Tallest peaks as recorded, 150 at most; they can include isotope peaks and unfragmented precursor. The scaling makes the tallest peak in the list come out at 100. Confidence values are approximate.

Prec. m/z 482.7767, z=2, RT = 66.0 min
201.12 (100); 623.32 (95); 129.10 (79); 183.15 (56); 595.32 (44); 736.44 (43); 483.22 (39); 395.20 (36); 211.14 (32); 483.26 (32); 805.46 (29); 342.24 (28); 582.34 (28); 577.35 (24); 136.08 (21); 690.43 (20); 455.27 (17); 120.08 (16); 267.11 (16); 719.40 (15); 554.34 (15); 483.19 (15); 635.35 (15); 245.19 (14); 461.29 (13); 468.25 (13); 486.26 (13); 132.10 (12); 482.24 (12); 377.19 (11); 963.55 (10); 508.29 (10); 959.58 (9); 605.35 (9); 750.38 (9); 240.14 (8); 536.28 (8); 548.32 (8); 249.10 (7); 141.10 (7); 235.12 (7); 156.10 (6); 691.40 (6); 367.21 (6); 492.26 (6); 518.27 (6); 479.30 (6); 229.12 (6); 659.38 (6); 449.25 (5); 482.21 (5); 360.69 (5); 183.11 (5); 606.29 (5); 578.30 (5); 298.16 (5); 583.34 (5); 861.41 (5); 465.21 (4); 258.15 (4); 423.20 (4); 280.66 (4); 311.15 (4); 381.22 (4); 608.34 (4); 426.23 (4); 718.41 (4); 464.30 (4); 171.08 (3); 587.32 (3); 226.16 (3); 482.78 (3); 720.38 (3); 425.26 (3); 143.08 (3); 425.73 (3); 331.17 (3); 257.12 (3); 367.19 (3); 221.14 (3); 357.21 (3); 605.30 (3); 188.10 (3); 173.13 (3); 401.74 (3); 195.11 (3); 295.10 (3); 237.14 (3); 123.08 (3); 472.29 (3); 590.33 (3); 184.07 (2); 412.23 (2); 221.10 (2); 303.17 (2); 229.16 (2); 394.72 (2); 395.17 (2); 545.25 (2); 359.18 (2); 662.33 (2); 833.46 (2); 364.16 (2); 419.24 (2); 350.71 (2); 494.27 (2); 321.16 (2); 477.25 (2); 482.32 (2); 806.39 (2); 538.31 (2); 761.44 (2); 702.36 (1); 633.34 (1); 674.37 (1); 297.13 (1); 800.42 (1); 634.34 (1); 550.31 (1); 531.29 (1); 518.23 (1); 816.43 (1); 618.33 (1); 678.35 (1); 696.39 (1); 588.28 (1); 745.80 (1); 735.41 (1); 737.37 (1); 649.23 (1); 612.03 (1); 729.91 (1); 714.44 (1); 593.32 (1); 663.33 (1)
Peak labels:
132.10 y(1) +L
245.19 y(2) +L
342.24 y(3) +P
479.30 y(4) +H
608.34 y(5) +E
736.44 y(6) +K
425.26 y(7)^2 +I
229.12 b(2) +DI
357.21 b(3) +K
486.26 b(4) +E
623.32 b(5) +H
360.69 b(6)^2 +P
833.46 b(7) +L
461.29 y(4)-H2O
590.33 y(5)-H2O
468.25 b(4)-H2O
235.12 b(4)-NH3^2
606.29 b(5)-NH3
702.36 b(6)-H2O
816.43 b(7)-NH3
201.12 a(2)
595.32 a(5)
805.46 a(7)
482.78 precursor^2
364.16 internal EHP
377.19 internal KEH-H2O
395.20 internal KEH
477.25 internal EHPL
492.26 internal KEHP
508.29 internal IKEH
Best match: DIKEHPLL (almost certain, 99%)
Mods: none
Molecular formula: C44H73N11O13
Calculated monoisotopic mass: 963.5389 Da
Precursor mass error: -0.1 ppm
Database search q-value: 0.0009
Protein: T-cell activation Rho GTPase-activating protein (TAGAP, Q8N103)
Position in protein: 29-36
Stretches of unproven order: none

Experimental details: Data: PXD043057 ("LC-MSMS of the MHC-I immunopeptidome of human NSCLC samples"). Species sampled: Homo sapiens. The sample: material: lung tumor tissue; clinical group: non-small cell lung carcinoma; extract: MHC class I immunoprecipitation (W6/32), eluted peptides. These are peptides measured without any protease digest. For these measurements the instrument was orbitrap.